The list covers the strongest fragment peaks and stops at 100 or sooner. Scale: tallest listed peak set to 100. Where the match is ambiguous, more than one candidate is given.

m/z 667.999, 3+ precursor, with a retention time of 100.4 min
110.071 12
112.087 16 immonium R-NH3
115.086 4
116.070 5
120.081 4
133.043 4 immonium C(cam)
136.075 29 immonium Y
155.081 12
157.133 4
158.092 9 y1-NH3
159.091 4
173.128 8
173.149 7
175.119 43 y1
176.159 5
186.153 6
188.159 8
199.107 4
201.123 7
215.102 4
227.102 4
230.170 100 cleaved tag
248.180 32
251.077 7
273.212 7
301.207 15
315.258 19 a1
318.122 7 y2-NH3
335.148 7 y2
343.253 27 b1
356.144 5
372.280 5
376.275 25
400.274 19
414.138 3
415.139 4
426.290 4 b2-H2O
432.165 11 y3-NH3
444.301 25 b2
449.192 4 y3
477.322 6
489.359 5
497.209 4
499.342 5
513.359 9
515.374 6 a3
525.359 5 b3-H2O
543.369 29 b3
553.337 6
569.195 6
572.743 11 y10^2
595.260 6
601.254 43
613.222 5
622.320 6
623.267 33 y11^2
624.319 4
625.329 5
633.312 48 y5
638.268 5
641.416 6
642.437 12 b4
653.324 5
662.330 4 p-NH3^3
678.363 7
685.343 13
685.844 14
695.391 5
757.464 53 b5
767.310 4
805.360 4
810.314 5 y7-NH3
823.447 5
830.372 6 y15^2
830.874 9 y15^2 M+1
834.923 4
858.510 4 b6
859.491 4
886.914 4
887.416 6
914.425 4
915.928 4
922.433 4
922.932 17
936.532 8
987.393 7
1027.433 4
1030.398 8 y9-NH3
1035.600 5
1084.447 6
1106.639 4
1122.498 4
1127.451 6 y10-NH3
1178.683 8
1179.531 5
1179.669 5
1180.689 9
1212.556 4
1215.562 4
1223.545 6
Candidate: (+229.16)-LTVVDTPGYGDAINC(+57.02)R with a sodium ion in place of a proton (+21.982 Da); the site is not settled
Probability correct: 90%
Not ruled out: nothing close
Measured neutral mass: 2000.975 Da

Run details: Origin (species): Mus musculus. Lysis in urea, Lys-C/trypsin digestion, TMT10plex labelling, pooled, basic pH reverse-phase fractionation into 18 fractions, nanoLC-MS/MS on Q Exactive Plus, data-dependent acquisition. enzyme=trypsin. Dissociation method: HCD.